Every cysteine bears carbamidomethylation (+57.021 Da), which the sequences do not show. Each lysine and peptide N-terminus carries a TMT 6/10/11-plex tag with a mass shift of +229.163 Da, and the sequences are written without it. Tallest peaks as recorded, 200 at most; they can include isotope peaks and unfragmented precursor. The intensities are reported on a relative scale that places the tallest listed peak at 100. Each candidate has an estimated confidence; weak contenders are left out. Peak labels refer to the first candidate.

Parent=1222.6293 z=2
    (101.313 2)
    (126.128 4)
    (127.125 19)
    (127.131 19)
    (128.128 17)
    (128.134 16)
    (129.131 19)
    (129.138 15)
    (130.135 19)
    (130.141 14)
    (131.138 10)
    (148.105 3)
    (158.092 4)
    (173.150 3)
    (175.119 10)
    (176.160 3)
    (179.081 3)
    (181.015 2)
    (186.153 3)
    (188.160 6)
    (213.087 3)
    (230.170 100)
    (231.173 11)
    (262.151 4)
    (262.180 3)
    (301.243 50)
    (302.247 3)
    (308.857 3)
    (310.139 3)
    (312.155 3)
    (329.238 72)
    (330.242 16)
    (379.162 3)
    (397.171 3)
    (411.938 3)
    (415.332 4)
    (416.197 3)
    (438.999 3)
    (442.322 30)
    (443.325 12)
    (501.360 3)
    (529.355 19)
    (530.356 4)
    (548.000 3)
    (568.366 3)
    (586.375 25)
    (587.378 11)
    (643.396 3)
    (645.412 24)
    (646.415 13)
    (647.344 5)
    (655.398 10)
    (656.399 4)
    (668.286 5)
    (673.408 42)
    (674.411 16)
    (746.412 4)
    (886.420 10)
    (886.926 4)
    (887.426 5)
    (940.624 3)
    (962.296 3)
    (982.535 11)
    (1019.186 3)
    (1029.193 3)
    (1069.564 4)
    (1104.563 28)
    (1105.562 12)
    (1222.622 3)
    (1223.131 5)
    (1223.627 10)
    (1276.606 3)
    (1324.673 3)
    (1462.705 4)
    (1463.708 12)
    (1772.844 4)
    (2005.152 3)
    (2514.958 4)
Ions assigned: 175.12 [y1] | 262.15 [y2] | 647.34 [y6] | 746.41 [y7] | 1104.56 [y11] | 1276.61 [y13] | 1462.71 [y15] | 886.42 [y18^2] | 329.24 [b1] | 442.32 [b2] | 529.36 [b3] | 586.38 [b4] | 673.41 [b5] | 982.54 [b8] | 1069.56 [b9] | 158.09 [y1-NH3] | 568.37 [b4-H2O] | 655.40 [b5-H2O] | 301.24 [a1] | 501.36 [a3] | 645.41 [a5] | 1222.62 [p^2] | 213.09 [int. PD] | 310.14 [int. PPD] | 397.17 [int. SPPD] | 230.17 [tag ion] | 126.13 [reporter] | 127.13 [reporter] | 127.13 [reporter] | 128.13 [reporter] | 128.13 [reporter] | 129.13 [reporter] | 129.14 [reporter] | 130.14 [reporter] | 130.14 [reporter] | 131.14 [reporter] | 231.17 [tag ion 13C] | 302.25 [a1 13C] | 330.24 [b1 13C] | 443.33 [b2 13C] | 530.36 [b3 13C] | 587.38 [b4 13C] | 646.42 [a5 13C] | 656.40 [b5-H2O 13C] | 674.41 [b5 13C] | 886.93 [y18^2 13C] | 887.43 [y18^2 13C2] | 1105.56 [y11 13C] | 1223.13 [p^2 13C] | 1223.63 [p^2 13C2]
Shortlist:
- VISGSPPDSVGDTGAEVTANVSR: confident, 99%
Modifications: only the fixed ones; Theoretical neutral mass: 2443.2394 Da; Error: +1.9 ppm; Share of listed intensity explained: 88%; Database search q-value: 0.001; Precursor neutral mass: 2443.244 Da; Residues whose order the peaks leave open: P6-D8, G11-D12, T13-E16, T18-V21

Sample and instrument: Origin (species): Mus musculus. Sample details: strain: C57BL/6 background; material: tibialis anterior muscle; health: mixed: healthy and Duchenne muscular dystrophy models; time: 16 weeks of age; multiplexed genotypes: wild type, mdx, mdx52 (3 mice each); fraction: IEF fraction 13. The digestion used trypsin. Setup: Q Exactive, HCD.